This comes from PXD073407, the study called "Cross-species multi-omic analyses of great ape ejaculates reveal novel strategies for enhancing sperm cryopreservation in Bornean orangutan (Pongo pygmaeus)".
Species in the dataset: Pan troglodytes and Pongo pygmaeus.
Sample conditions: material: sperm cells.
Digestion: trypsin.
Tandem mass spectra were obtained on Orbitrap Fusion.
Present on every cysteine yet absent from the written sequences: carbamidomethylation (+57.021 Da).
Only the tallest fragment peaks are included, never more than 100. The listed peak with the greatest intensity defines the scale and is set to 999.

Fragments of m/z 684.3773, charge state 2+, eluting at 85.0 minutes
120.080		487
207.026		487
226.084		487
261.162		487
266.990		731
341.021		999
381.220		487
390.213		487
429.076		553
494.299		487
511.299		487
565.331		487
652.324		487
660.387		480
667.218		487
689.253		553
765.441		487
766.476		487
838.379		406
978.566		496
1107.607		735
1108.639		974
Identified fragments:
m/z 381.220: y_3
m/z 494.299: y_4
m/z 565.331: y_5
m/z 765.441: y_7
m/z 978.566: y_9
m/z 1107.607: y_10
m/z 261.162: b_2
m/z 120.080: imm. F
Call: FLENVISALFSK
P(correct): 99%
Other candidates: none
Formula: C65H102N14O18 | Calculated mass: 1366.7497 Da | Precursor error: -7.0 ppm | Share of listed intensity explained: 34% | Cleavages seen: 6 of 11 | Observed mass: 1366.740 Da | Order not fixed by the main ion series: F1-L2, N4-V5, I6-S7, F10-K12